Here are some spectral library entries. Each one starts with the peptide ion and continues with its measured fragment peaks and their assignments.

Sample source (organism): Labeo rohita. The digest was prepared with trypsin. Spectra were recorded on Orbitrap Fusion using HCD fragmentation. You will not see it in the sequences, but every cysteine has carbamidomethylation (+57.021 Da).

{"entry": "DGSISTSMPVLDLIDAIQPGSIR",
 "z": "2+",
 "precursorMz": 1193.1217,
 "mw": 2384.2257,
 "data": [[169.1333, 3, "PV-28 internal"], [173.4599, 12], [173.4789, 35], [175.1175, 9, "y1"], [178.5409, 3], [178.6526, 3], [197.1265, 5, "PV internal"], [242.0755, 6, "b3-18"], [260.0854, 15, "b3"], [260.6184, 4], [327.1624, 6], [329.1065, 4], [341.1797, 4], [355.1583, 13, "b4-18"], [411.1834, 4], [412.1414, 6], [424.1771, 3], [425.2358, 10, "PVLD internal"], [432.2547, 6, "y4"], [442.1354, 7], [442.1918, 7, "b5-18"], [460.1427, 4], [460.2054, 6, "b5"], [525.2271, 6], [529.3052, 80, "y5"], [538.3221, 5, "PVLDL internal"], [543.2443, 4], [555.2153, 7], [573.2324, 7], [594.2491, 6], [612.2512, 11], [613.2628, 4], [630.2732, 5, "b7-18"], [640.3367, 4, "y6-17"], [648.2837, 4, "b7"], [651.4004, 4, "PVLDLI internal"], [657.3632, 41, "y6"], [726.2862, 3], [743.2973, 11], [761.3024, 5, "b8-18"], [766.4339, 5], [770.4464, 8, "y7"], [779.3249, 6, "b8"], [804.4561, 4], [837.4745, 6], [841.4810, 23, "y8"], [929.2752, 3], [956.5072, 26, "y9"], [988.9949, 5], [1069.5886, 15, "y10"], [1122.5621, 10], [1182.6757, 17, "y11"], [1184.6677, 5], [1259.5941, 4], [1297.7009, 26, "y12"], [1410.7828, 17, "y13"], [1509.8740, 7], [1606.8971, 80, "y15"], [1607.9048, 100, "y15 M+1"], [1737.9453, 6, "y16"], [1738.9347, 9, "y16 M+1"], [1739.9054, 7], [1824.9703, 5, "y17"], [1825.9944, 7]]}
ID confidence: 0.99

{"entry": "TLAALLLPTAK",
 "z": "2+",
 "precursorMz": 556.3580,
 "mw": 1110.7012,
 "data": [[101.0698, 4], [102.0535, 4], [110.0701, 3], [115.0852, 4], [120.0794, 14], [122.3613, 3], [127.0851, 4], [129.1013, 8, "y1-18"], [136.0742, 11], [143.1164, 5], [147.1113, 7, "y1"], [149.8565, 3], [157.6211, 4], [161.0993, 4], [169.1326, 4], [173.1269, 10], [173.4611, 24], [173.4804, 49], [175.1158, 6], [187.1423, 100, "a2"], [192.0999, 9], [197.1241, 5, "b2-18"], [200.1362, 5, "y2-18"], [201.1214, 16, "y2-17"], [215.1370, 47, "b2"], [220.5259, 4], [226.1176, 4], [229.1545, 5], [237.1215, 7], [256.1647, 9, "y5-18^2"], [286.1738, 25, "b3"], [296.1951, 4], [339.1994, 6, "b4-18"], [355.1565, 6], [357.2099, 11, "b4"], [364.5304, 5], [369.2428, 11, "y7-18^2"], [398.2388, 10, "y4-18"], [403.9365, 4], [416.2470, 61, "y4"], [425.2713, 5, "LLPT internal"], [432.7278, 8], [452.2815, 5, "b5-18"], [460.2838, 9], [510.2649, 7], [529.3293, 23, "y5"], [559.3440, 5], [575.2979, 5], [642.4110, 18, "y6"], [660.3948, 10], [731.4344, 6], [755.4960, 15, "y7"], [826.5308, 22, "y8"], [837.3595, 12], [864.4488, 8], [897.5677, 48, "y9"], [927.0190, 5]]}
ID confidence: 0.99

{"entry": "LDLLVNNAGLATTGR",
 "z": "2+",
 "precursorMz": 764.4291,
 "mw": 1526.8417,
 "data": [[120.0797, 10], [129.1010, 8], [136.0742, 13], [141.1008, 17], [143.1166, 6], [147.1115, 6], [169.0958, 20], [169.1320, 20], [173.4768, 61], [175.1173, 16, "y1"], [185.1628, 6], [187.0887, 16], [197.1265, 23], [199.1784, 7, "LL-28 internal"], [201.1205, 11, "a2"], [202.0804, 5], [227.1730, 9, "LL internal"], [229.1158, 29, "b2"], [232.1382, 6, "y2"], [235.0912, 16], [244.1638, 7], [263.0871, 9], [268.1638, 6], [296.1948, 7], [300.1363, 5], [333.1833, 5, "y3"], [342.1994, 79, "b3"], [383.1887, 8], [427.2884, 9, "a4"], [434.2333, 13, "y4"], [441.2643, 14, "DLLV internal"], [455.2805, 21, "b4"], [482.2591, 10], [489.2402, 6], [505.2699, 20, "y5"], [549.2761, 30], [587.2882, 6], [603.2858, 8], [618.3531, 6, "y6"], [675.3723, 42, "y7"], [715.8622, 12], [746.4069, 22, "y8"], [747.4202, 10], [860.4486, 24, "y9"], [901.4250, 14], [949.4646, 32], [957.4589, 11, "y10-17"], [974.2879, 9], [974.4902, 100, "y10"], [1001.5099, 14], [1056.5308, 11, "y11-17"], [1073.5565, 81, "y11"], [1084.5459, 6], [1097.5408, 36], [1100.5691, 10], [1163.5551, 15], [1186.6261, 16], [1187.6569, 7], [1234.5962, 23], [1255.6316, 6], [1265.6246, 16], [1333.6616, 20], [1416.7203, 5], [1470.8364, 6]]}
ID confidence: 0.99

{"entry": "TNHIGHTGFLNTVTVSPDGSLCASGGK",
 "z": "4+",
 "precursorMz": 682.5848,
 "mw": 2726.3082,
 "data": [[110.0703, 10, "immonium H"], [129.1010, 11, "y1-18"], [147.1116, 9, "y1"], [173.1270, 16, "TV-28 internal"], [173.4647, 29], [173.4837, 13], [185.0906, 14, "SP internal"], [187.1069, 9, "y2-17"], [201.1218, 13, "TV internal"], [213.0854, 18, "PD internal"], [216.0964, 12, "b2"], [260.1225, 10], [261.1541, 15, "y3"], [270.1072, 11, "PDG internal"], [288.1537, 11, "TVS internal"], [313.1497, 9], [348.1850, 15, "y4"], [353.1544, 17, "b3"], [419.2221, 15, "y5"], [466.2368, 13, "b4"], [469.2320, 11], [483.2316, 14, "b9^2"], [492.5825, 9], [492.9150, 11], [498.5865, 12, "b14^3"], [498.9196, 12, "b14^3 M+1"], [515.7318, 12, "y11-18^2"], [524.7373, 78, "y11^2"], [526.2550, 9], [539.7723, 16, "b10^2"], [540.2718, 17, "b10^2 M+1"], [559.2508, 10, "y12-18^2"], [568.2538, 25, "y12^2"], [579.2538, 42, "y6"], [587.7864, 9, "b11-18^2"], [596.7950, 46, "b11^2"], [625.3100, 12], [629.8002, 11], [633.3221, 8], [638.3123, 60, "b12-18^2"], [647.3179, 75, "b12^2"], [673.3380, 9], [673.8444, 16], [674.3353, 11], [687.8452, 18, "b13-18^2"], [688.3468, 21, "b13-18^2 M+1"], [692.3350, 19, "y7"], [696.8509, 20, "b13^2"], [729.3660, 9], [729.8571, 20], [738.3693, 71, "b14-18^2"], [747.3738, 15, "b14^2"], [747.8760, 21, "b14^2 M+1"], [779.3719, 12, "y8"], [805.4246, 26], [836.3873, 41, "y9"], [904.4895, 21], [951.4147, 49, "y10"], [965.4509, 17, "b9"], [1033.5339, 20], [1048.4655, 100, "y11"], [1078.5336, 14, "b10"], [1104.5636, 13], [1135.4993, 37, "y12"]]}
ID confidence: 0.99

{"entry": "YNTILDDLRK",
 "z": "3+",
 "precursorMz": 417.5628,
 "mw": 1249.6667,
 "data": [[110.0701, 2], [119.0480, 8], [120.0796, 11], [129.1012, 6, "y1-18"], [130.0852, 3, "y1-17"], [136.0745, 100, "immonium Y"], [143.0805, 3], [143.1167, 25], [147.0427, 6], [147.1117, 6, "y1"], [169.1315, 3], [170.0911, 2], [171.0753, 3], [173.4579, 2], [173.4759, 18], [175.1176, 6], [187.1427, 35, "TI-28 internal"], [188.1014, 7, "NT-28 internal"], [191.0802, 2], [197.1271, 4, "TI-18 internal"], [198.0857, 7, "NT-18 internal"], [199.1793, 3], [201.1217, 3], [208.6511, 4, "y3^2"], [211.1796, 3], [215.1375, 7, "TI internal"], [216.0961, 9, "NT internal"], [233.0903, 14], [233.1636, 2], [244.1626, 2], [256.2002, 7], [261.0848, 5, "b2-17"], [266.1626, 4, "y4^2"], [271.1748, 3], [278.1114, 7, "b2"], [283.1741, 4], [284.1585, 8], [288.2008, 12], [303.2113, 4, "y2"], [311.1690, 4, "NTI-18 internal"], [312.1530, 3], [323.6766, 3, "y5^2"], [329.1798, 2, "NTI internal"], [361.1479, 4, "b3-18"], [379.1575, 3, "b3"], [380.2180, 5, "y6^2"], [403.2259, 3], [487.2807, 2, "y8^2"], [518.2550, 6], [531.3211, 13, "y4"], [535.2872, 2], [535.7941, 3, "y9-17^2"], [552.3100, 25], [628.3370, 3, "y5-18"], [629.3253, 3, "y5-17"], [631.3366, 9], [646.3466, 26, "y5"], [665.3917, 14], [688.3552, 3], [741.4236, 2, "y6-18"], [742.4101, 2, "y6-17"], [759.4299, 47, "y6"], [769.4072, 2], [872.5102, 10, "y7"]]}
ID confidence: 0.99

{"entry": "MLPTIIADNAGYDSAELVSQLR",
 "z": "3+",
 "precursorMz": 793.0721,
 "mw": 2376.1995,
 "data": [[101.0697, 4, "immonium Q"], [102.0540, 5, "immonium E"], [112.5498, 4], [113.8053, 4], [120.0796, 13], [120.8354, 5], [129.1013, 5], [130.0854, 7], [136.0744, 43, "immonium Y"], [147.1123, 6], [150.8997, 5], [159.0746, 9, "SA internal"], [172.1144, 8], [173.4760, 100], [175.1175, 21, "y1"], [193.0972, 8], [199.1077, 9, "PT internal"], [201.0862, 6, "AE internal"], [215.1376, 8, "TI internal"], [217.1349, 36, "a2"], [245.1289, 15, "b2"], [279.0930, 8, "YD internal"], [288.1156, 7, "SAE internal"], [288.2000, 19, "y2"], [294.1794, 16, "LPT-18 internal"], [312.1899, 17, "LPT internal"], [348.1155, 7], [416.2575, 13, "y3"], [425.2735, 15, "LPTI internal"], [490.3769, 8], [503.2898, 88, "y4"], [538.3002, 14, "b5-18"], [556.3135, 15, "b5"], [602.3571, 69, "y5"], [669.3980, 11, "b6"], [683.3433, 10], [697.2525, 8], [715.4417, 43, "y6"], [725.3773, 10], [844.3298, 7], [844.4802, 53, "y7"], [853.4383, 14], [854.4254, 8], [910.4512, 24], [915.5173, 23, "y8"], [1002.5451, 25, "y9"], [1002.9451, 8], [1117.5667, 31, "y10"], [1337.6726, 17, "y12"]]}
ID confidence: 0.99